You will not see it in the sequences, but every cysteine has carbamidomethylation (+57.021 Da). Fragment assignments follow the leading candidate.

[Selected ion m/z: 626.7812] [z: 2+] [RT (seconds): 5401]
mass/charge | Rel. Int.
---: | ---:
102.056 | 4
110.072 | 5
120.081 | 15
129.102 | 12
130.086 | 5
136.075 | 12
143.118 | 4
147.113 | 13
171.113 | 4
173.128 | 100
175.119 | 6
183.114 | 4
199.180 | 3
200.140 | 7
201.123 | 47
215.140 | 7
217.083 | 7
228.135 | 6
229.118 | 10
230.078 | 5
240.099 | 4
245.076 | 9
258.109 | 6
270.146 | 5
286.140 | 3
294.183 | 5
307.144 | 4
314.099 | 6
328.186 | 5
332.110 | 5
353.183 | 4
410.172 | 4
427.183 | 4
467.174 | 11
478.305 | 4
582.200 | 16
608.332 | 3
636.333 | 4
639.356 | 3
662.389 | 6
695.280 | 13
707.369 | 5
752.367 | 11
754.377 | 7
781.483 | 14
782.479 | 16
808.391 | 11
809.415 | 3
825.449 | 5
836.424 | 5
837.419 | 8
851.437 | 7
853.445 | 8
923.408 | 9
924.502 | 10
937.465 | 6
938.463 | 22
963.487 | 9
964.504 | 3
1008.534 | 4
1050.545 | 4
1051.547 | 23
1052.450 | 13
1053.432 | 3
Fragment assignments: {"y1 +K": 147.113, "y2 +C": 307.144, "y3 +C": 467.174, "y4 +D": 582.200, "y5 +I": 695.280, "y7 +DL": 923.408, "y8 +E": 1052.450, "b2 +SL": 201.123, "y1-H2O": 129.102, "y1-NH3": 130.086, "b2-H2O": 183.114, "b4-H2O": 427.183, "a2": 173.128, "imm. E": 102.056}
Sequences that fit:
1. SLEDLIDCCK 0.99
Modified residues: only the fixed ones
Calculated monoisotopic mass: 1251.5475 Da
Precursor error: +0.3 ppm
Share of listed intensity explained: 42%
Cleavages seen: 7 of 9
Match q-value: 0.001
Neutral mass: 1251.548 Da
Termini: one end was not made by the enzyme
Stretches of unproven order: S1-L2, D4-L5

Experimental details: The peptides result from digestion with trypsin. Fragmentation = HCD.